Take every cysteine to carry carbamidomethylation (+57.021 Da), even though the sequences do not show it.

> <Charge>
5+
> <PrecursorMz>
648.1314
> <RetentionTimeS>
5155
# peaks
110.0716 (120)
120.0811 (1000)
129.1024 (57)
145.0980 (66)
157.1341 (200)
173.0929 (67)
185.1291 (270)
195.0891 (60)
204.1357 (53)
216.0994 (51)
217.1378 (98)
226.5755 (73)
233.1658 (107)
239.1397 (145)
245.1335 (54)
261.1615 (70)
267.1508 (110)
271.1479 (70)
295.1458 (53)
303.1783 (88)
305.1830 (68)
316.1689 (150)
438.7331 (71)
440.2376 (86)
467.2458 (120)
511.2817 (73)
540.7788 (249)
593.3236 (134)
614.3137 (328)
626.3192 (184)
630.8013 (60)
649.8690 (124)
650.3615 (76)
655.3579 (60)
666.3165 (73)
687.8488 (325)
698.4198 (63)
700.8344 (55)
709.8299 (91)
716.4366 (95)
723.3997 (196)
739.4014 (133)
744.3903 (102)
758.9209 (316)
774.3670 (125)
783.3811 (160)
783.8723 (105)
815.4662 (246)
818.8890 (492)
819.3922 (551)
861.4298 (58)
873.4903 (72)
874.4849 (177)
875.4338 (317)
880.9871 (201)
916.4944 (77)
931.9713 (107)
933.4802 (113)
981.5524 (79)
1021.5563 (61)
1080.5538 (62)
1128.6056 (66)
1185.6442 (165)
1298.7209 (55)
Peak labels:
* 303.1783 = y3 +GAR
* 440.2376 = y4 +H
* 626.3192 = y5 +W
* 739.4014 = y6 +I
* 438.7331 = y7(2+) +H
* 933.4802 = y8 +G
* 467.2458 = y8(2+)
* 1080.5538 = y9 +F
* 540.7788 = y9(2+)
* 614.3137 = y10(2+) +F
* 687.8488 = y11(2+) +F
* 744.3903 = y12(2+) +L
* 630.8013 = b11(2+)
* 666.3165 = b12(2+) +A
* 709.8299 = b13(2+) +S
* 818.8890 = b15(2+) +FA
* 875.4338 = b16(2+) +L
* 931.9713 = b17(2+) +L
* 700.8344 = b13-H2O(2+)
* 774.3670 = b14-H2O(2+)
* 195.0891 = int(GH)
* 233.1658 = int(LF-CO)
* 261.1615 = int(LF)
* 267.1508 = int(FF-CO)
* 295.1458 = int(FF)
* 110.0716 = H immonium
* 120.0811 = F immonium
* 819.3922 = b15(2+) 13C
Interpretation: SSPRGWFTFGHASFALLFFFGHIWHGAR (confident)
Monoisotopic mass: 3235.6045 Da
Precursor error: +5.0 ppm
Protein: Photosystem II CP47 reaction center protein (psbB, P56777)
Position in protein: 445-472
Species: Arabidopsis thaliana
Observed mass: 3235.621 Da
Probable co-eluting peptide: LAMLAFLGFVVQHNVTGK, 3+, precursor 649.03. Ions: b2 185.1291, y2 204.1357, y3 305.1830, b3 316.1689, y6 655.3579, y9 981.5524, y11 1185.6442, y12 1298.7209

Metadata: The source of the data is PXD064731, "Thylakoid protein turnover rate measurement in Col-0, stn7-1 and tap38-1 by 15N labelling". Organism of origin: Arabidopsis thaliana. Conditions of this sample: strain: Col-0; genotype: wild type; treatment: 15N metabolic labelling. Digestion protease: trypsin. The spectra come from Orbitrap Exploris 240, and fragmentation was by HCD.